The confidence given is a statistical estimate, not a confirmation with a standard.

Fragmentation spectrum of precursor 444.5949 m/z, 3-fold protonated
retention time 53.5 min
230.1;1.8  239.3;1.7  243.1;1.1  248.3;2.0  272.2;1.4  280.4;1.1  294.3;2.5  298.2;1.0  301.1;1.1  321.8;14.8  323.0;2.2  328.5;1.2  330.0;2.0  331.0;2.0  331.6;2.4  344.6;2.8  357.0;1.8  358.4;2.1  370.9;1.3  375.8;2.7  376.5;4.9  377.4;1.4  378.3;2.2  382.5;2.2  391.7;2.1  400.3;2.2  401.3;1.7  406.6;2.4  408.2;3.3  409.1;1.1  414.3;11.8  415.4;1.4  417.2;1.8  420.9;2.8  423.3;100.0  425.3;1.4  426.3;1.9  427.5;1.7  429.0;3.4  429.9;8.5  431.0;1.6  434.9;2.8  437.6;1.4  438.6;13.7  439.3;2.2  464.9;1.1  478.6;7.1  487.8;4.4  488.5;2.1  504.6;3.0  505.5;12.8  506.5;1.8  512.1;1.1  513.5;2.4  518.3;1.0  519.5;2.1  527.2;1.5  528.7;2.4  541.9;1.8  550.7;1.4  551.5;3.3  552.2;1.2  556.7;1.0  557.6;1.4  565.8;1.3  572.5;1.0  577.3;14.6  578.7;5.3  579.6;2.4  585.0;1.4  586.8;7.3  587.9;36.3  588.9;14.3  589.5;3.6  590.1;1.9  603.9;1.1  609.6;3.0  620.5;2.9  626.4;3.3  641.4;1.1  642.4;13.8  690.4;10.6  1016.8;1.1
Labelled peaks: 376.5 = y1, 505.5 = y2, 642.4 = y3, 321.8 = y3²⁺, 378.3 = y4²⁺, 577.3 = b3, 690.4 = b4, 414.3 = b5²⁺, 358.4 = y1-H2O, 438.6 = p-H2O³⁺, 377.4 = y1 isotope, 506.5 = y2 isotope
Hits:
1. (+229.16)-TM(+15.99)VIHEK(+229.16) [99%]
Modifications: a TMT 6/10/11-plex tag on the N-terminus, oxidation on M2 and a TMT 6/10/11-plex tag on K7 | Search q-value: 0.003 | Measured neutral mass: 1330.763 Da

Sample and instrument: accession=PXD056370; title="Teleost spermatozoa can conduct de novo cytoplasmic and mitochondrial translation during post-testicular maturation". Organism(s): Sparus aurata. Digestion enzyme: trypsin. Peptides were fragmented with CID. Fragment m/z values are accurate only to about 0.5.